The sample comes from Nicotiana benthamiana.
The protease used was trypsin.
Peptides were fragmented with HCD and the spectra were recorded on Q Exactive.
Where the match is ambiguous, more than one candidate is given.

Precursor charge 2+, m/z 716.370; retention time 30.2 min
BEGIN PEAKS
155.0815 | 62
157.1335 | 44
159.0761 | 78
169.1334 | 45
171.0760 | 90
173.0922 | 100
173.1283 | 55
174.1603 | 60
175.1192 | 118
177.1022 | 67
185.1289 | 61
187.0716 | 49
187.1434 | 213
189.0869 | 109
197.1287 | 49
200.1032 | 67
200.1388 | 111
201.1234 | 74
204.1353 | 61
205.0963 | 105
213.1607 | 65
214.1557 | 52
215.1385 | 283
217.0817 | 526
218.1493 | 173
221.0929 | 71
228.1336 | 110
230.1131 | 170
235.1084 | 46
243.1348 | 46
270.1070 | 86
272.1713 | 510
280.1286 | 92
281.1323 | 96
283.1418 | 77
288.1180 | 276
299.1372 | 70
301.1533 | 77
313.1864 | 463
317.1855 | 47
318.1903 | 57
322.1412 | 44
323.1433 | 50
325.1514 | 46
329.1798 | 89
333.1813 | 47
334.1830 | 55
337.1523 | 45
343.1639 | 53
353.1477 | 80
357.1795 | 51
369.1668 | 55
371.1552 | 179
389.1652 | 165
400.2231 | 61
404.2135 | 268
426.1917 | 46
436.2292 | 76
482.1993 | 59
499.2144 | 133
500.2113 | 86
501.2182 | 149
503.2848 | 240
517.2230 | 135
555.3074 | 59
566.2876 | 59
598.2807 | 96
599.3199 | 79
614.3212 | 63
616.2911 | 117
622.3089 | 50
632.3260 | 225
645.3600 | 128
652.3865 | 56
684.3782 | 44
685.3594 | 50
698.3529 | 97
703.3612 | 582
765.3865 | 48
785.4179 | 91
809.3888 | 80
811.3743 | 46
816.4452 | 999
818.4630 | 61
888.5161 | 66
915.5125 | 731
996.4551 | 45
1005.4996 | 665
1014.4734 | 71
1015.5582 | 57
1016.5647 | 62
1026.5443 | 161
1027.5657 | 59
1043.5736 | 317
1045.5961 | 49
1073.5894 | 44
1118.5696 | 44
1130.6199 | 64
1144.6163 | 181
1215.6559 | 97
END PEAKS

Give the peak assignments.
y2 +AK 218.1493
y4 +GE 404.2135
y5 +V 503.2848
y6 +E 632.3260
y7 +A 703.3612
y8 +L 816.4452
y9 +V 915.5125
y10 +Q 1043.5736
y11 +T 1144.6163
y12 +A 1215.6559
b2 +TD 217.0817
b3 +A 288.1180
b4 +T 389.1652
b5 +Q 517.2230
b6 +V 616.2911
y2-H2O 200.1388
y2-NH3 201.1234
y3-H2O 329.1798
y6-H2O 614.3212
y7-H2O 685.3594
y10-NH3 1026.5443
y12-H2O++ 599.3199
b3-H2O 270.1070
b4-H2O 371.1552
b5-H2O 499.2144
b6-H2O 598.2807
a2 189.0869
int AT-H2O 155.0815
int LA-CO 157.1335
int DA-CO 159.0761
int AT 173.0922
int LA 185.1289
int DA 187.0716
int VL 213.1607
int QV 228.1336
int TQ 230.1131

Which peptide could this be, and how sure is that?
TDATQVLAEVGEAK 99%

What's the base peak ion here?
Peak at m/z 816.4452, assigned y8: the last 8 residues (LAEVGEAK), charge 1+.